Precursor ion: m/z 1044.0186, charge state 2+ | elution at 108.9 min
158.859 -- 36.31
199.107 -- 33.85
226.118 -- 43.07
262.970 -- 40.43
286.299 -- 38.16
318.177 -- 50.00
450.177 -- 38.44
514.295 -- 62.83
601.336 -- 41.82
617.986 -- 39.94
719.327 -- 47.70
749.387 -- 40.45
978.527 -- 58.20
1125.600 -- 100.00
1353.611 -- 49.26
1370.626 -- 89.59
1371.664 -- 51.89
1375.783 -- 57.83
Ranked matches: {"DKPTYDEIFYTLSPVNGK": "probable"}
Formula: C96H143N21O31 | Calculated mass: 2086.0259 Da | Precursor mass error: -1.6 ppm | Explained intensity: 44% | Cleavages seen: 5 of 17 | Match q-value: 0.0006 | Protein match: EH domain-containing protein 1 (EHD1, Q9H4M9) | Protein positions: 444-461 | Organism: Homo sapiens | Neutral mass: 2086.023 Da
Fragment annotation: 1125.600: y10, 514.295: y5, 978.527: y9, 318.177: y3, 719.327: int. PTYDEI, 226.118: b2-H2O, 601.336: y6

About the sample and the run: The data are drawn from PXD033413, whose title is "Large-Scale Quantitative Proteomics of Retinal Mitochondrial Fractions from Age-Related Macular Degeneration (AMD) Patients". Source organism: Homo sapiens. Experimental condition: material: retinal pigment epithelium, organelle-enriched fraction; clinical group: no AMD (Minnesota Grading System stage 1). Protease for the digest: trypsin. Tandem mass spectra were obtained on Orbitrap Fusion Lumos.